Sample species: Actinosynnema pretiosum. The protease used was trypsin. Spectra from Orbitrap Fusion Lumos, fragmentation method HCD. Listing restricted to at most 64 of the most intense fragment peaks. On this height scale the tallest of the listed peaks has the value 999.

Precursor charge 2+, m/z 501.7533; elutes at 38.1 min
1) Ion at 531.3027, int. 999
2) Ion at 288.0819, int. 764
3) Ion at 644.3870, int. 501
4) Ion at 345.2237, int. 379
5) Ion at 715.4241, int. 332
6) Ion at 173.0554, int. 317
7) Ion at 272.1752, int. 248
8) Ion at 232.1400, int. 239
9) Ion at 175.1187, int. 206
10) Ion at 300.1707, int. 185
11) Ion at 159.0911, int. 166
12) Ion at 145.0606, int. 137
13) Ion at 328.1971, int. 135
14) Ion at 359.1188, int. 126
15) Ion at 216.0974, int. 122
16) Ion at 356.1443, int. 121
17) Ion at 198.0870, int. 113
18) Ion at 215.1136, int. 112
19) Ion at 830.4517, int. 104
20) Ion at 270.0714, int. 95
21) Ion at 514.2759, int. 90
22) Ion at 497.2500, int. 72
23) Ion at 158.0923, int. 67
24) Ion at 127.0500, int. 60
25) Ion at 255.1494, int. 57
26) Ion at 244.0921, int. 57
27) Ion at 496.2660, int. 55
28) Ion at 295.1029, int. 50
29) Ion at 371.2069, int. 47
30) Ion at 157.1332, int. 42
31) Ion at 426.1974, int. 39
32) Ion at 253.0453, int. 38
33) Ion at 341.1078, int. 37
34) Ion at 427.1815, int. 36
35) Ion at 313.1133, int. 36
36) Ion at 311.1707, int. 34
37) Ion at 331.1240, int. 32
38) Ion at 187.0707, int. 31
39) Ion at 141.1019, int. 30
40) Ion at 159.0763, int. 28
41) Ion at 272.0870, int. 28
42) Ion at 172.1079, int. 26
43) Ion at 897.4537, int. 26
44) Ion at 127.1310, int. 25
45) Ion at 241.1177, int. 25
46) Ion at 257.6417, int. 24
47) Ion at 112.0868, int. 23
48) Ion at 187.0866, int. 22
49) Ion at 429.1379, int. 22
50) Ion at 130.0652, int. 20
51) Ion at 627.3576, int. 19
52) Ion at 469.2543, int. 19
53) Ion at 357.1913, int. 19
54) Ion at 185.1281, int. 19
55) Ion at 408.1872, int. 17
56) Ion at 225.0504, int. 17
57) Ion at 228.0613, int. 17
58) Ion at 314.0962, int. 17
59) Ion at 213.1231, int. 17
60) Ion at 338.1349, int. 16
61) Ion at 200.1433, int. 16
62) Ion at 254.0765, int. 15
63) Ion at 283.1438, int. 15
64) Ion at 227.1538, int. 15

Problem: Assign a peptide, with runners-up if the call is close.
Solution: DGDALWLGR
Assignment confidence: 99%

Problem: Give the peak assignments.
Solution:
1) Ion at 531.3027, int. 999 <y4>
2) Ion at 288.0819, int. 764 <b3>
3) Ion at 644.3870, int. 501 <y5>
4) Ion at 345.2237, int. 379 <y3>
5) Ion at 715.4241, int. 332 <y6>
6) Ion at 173.0554, int. 317 <b2>
7) Ion at 272.1752, int. 248 <int. LW-CO>
8) Ion at 232.1400, int. 239 <y2>
9) Ion at 175.1187, int. 206 <y1>
10) Ion at 300.1707, int. 185 <int. LW>
11) Ion at 159.0911, int. 166 <immonium W>
12) Ion at 145.0606, int. 137 <a2>
13) Ion at 328.1971, int. 135 <y3-NH3>
14) Ion at 359.1188, int. 126 <b4>
15) Ion at 216.0974, int. 122 <?>
16) Ion at 356.1443, int. 121 <?>
17) Ion at 198.0870, int. 113 <?>
18) Ion at 215.1136, int. 112 <y2-NH3>
19) Ion at 830.4517, int. 104 <y7>
20) Ion at 270.0714, int. 95 <b3-H2O>
21) Ion at 514.2759, int. 90 <y4-NH3>
22) Ion at 497.2500, int. 72 <?>
23) Ion at 158.0923, int. 67 <y1-NH3>
24) Ion at 127.0500, int. 60 <?>
25) Ion at 255.1494, int. 57 <?>
26) Ion at 244.0921, int. 57 <int. GDA>
27) Ion at 496.2660, int. 55 <?>
28) Ion at 295.1029, int. 50 <?>
29) Ion at 371.2069, int. 47 <int. ALW>
30) Ion at 157.1332, int. 42 <int. AL-CO>
31) Ion at 426.1974, int. 39 <?>
32) Ion at 253.0453, int. 38 <?>
33) Ion at 341.1078, int. 37 <b4-H2O>
34) Ion at 427.1815, int. 36 <?>
35) Ion at 313.1133, int. 36 <?>
36) Ion at 311.1707, int. 34 <?>
37) Ion at 331.1240, int. 32 <a4>
38) Ion at 187.0707, int. 31 <int. DA>
39) Ion at 141.1019, int. 30 <?>
40) Ion at 159.0763, int. 28 <int. DA-CO>
41) Ion at 272.0870, int. 28 <?>
42) Ion at 172.1079, int. 26 <?>
43) Ion at 897.4537, int. 26 <?>
44) Ion at 127.1310, int. 25 <?>
45) Ion at 241.1177, int. 25 <?>
46) Ion at 257.6417, int. 24 <y4-NH3^2>
47) Ion at 112.0868, int. 23 <immonium R-NH3>
48) Ion at 187.0866, int. 22 <?>
49) Ion at 429.1379, int. 22 <?>
50) Ion at 130.0652, int. 20 <?>
51) Ion at 627.3576, int. 19 <y5-NH3>
52) Ion at 469.2543, int. 19 <?>
53) Ion at 357.1913, int. 19 <int. WLG>
54) Ion at 185.1281, int. 19 <int. AL>
55) Ion at 408.1872, int. 17 <?>
56) Ion at 225.0504, int. 17 <?>
57) Ion at 228.0613, int. 17 <?>
58) Ion at 314.0962, int. 17 <?>
59) Ion at 213.1231, int. 17 <?>
60) Ion at 338.1349, int. 16 <?>
61) Ion at 200.1433, int. 16 <?>
62) Ion at 254.0765, int. 15 <?>
63) Ion at 283.1438, int. 15 <?>
64) Ion at 227.1538, int. 15 <?>

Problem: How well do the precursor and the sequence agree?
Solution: Since the calculated m/z is 501.7538, the error works out to -1.0 ppm.

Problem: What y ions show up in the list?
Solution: y1, y2, y3, y4, y5, y6 and y7.

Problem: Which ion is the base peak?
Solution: The identity of the m/z 531.3027 peak is y4: the last 4 residues (WLGR), charge 1+.